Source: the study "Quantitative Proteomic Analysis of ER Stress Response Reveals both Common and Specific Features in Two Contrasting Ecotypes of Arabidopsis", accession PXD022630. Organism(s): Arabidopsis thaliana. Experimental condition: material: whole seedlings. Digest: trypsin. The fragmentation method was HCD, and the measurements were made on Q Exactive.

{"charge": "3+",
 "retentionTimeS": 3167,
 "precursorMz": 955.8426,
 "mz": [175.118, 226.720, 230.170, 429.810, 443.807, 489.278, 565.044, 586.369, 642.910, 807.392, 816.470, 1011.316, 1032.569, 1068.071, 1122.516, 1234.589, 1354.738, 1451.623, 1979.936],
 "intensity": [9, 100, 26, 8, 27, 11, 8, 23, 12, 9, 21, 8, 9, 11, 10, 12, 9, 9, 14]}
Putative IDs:
1) [TMT6plex]-SIVK[TMT6plex]PGMLMTDIC[Carbamidomethyl]ETLENTVR: 90%
Formula: C117[13C]8H215N29[15N]2O38S3; Share of listed intensity explained: 46%; Bond coverage: 7 of 20; Protein: Methionine aminopeptidase 2B (MAP2B, Q56Y85); Species: Arabidopsis thaliana; Residues whose order the peaks leave open: S1-K4, P5-M7, M9-D11, I12-T15, L16-E17, N18-V20
Peaks accounted for: b4++ = 443.807, cleaved tag = 230.170, b7++ = 586.369, b11++ = 816.470, y17 = 1979.936, b8++ = 642.910, y4 = 489.278, b15++ = 1068.071, y1 = 175.118